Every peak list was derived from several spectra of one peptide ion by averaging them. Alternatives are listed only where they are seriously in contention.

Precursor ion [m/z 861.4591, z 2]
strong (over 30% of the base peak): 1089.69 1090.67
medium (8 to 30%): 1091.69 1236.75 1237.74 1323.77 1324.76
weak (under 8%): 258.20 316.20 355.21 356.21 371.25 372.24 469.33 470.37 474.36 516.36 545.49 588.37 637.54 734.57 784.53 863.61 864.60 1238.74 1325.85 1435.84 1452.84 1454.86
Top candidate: IGVESFPEELFSVLR, firm
Explained intensity: 85%; Residues whose order the peaks leave open: I1-V3, P7-E8, L10-F11, S12-R15
Assignments:
474.36,y4
734.57,y6 +LF
863.61,y7 +E
1089.69,y9 +PE
545.49,y9^2
1236.75,y10 +F
1323.77,y11 +S
1452.84,y12 +E
1435.84,y12-NH3
469.33,b5-NH3
371.25,a4
864.60,y7 M+1
1090.67,y9 M+1
1237.74,y10 M+1
1324.76,y11 M+1

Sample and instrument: Species sampled: Zea mays. The technique used to fragment the peptides was HCD. MS2 resolution: low (0.5 m/z tolerance).